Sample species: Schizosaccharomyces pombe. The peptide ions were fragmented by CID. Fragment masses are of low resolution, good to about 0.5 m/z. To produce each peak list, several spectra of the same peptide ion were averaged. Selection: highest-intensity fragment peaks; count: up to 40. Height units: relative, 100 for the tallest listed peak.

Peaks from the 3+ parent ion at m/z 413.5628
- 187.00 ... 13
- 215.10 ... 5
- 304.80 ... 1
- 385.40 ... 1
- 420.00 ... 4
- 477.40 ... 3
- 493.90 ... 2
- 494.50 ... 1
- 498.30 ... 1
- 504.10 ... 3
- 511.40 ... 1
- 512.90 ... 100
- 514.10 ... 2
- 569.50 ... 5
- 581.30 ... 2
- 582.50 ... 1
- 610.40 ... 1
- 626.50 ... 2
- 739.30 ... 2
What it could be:
- TLADVEVNHLK - 99%
PTMs: none
Chemical formula: C54H91N15O18
Calculated monoisotopic mass: 1237.6667 Da
Matched intensity: 87%
Source protein: 26S proteasome regulatory subunit rpn7 (rpn7, Q10335)
Protein positions: 276-286
Peaks accounted for: 187.00 is a2, 215.10 is b2, 420.00 is y7^2, 477.40 is y8^2, 512.90 is y9^2, 569.50 is y10^2, 610.40 is y5